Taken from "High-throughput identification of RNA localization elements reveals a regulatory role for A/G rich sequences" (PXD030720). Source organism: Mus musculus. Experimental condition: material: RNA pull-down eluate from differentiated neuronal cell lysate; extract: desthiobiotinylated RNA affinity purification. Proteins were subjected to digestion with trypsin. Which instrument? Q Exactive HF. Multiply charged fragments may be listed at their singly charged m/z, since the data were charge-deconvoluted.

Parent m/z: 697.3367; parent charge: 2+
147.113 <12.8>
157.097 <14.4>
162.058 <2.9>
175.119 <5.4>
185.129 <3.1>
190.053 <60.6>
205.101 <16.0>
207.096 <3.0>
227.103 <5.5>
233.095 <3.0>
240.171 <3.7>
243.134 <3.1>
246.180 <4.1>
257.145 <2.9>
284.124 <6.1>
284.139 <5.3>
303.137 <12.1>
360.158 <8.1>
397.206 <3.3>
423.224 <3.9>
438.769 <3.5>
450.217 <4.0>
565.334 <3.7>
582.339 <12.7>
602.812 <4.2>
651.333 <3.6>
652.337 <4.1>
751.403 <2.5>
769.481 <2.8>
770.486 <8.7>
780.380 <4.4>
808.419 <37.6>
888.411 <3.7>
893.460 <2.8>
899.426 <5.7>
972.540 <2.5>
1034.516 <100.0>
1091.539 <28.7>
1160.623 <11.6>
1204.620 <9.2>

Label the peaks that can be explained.
147.113 y1 +K; 246.180 y2 +V; 565.334 y5 +GYV; 751.403 y7 +GE; 808.419 y8 +G; 1034.516 y10 +PE; 1091.539 y11 +G; 1204.620 y12 +L; 602.812 y12++; 190.053 b1 +[Acetyl]-M[Oxidation]; 303.137 b2 +L; 360.158 b3 +G; 162.058 a1; 227.103 internal PE; 284.124 internal GPE; 397.206 internal LGPE

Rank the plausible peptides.
[Acetyl]-M[Oxidation]LGPEGGEGYVVK (0.99)

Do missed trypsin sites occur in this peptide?
None.

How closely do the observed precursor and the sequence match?
Using the theoretical m/z of 697.3370, one obtains an error of -0.5 ppm.

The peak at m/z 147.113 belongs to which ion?
The annotation at m/z 147.113 is y1, which stands for the last residue (K), charge 1+.

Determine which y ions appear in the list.
y1, y2, y5, y7, y8, y10, y11 and y12.